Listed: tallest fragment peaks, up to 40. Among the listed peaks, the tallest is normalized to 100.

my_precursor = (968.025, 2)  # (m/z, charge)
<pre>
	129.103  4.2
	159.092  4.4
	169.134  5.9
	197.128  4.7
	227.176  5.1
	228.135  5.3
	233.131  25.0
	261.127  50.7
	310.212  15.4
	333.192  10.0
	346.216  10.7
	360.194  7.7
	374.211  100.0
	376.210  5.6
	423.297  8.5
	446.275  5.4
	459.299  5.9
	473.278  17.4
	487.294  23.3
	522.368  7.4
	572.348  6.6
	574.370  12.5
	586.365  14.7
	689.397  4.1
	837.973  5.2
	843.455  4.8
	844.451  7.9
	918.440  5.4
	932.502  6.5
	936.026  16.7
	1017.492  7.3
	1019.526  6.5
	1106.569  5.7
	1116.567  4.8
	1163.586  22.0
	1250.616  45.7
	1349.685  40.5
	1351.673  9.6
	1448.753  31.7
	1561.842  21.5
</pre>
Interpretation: M(ox)LIIVVSGSSGWDKLWK [99%]
Modifications: oxidation on M1
Calculated monoisotopic mass: 1934.0336 Da
Share of listed intensity explained: 84%
Source protein: Histamine N-methyltransferase (HNMT, P50135)
Protein positions: 168-184
Species: Homo sapiens
Precursor neutral mass: 1934.035 Da
Peak labels:
129.103 y1-H2O
159.092 immonium W
197.128 b2-CH4SO
227.176 LI internal
233.131 a2
261.127 b2
310.212 b3-CH4SO
333.192 y2
346.216 a3
374.211 b3
423.297 b4-CH4SO
446.275 y3
459.299 a4
487.294 b4
522.368 b5-CH4SO
574.370 y4
586.365 b5
689.397 y5
932.502 y7
936.026 parent-CH4SO++
1019.526 y8
1106.569 y9
1163.586 y10
1250.616 y11
1349.685 y12
1448.753 y13
1561.842 y14

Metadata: Taxon: Homo sapiens. Digestion: trypsin. Fragmented by HCD.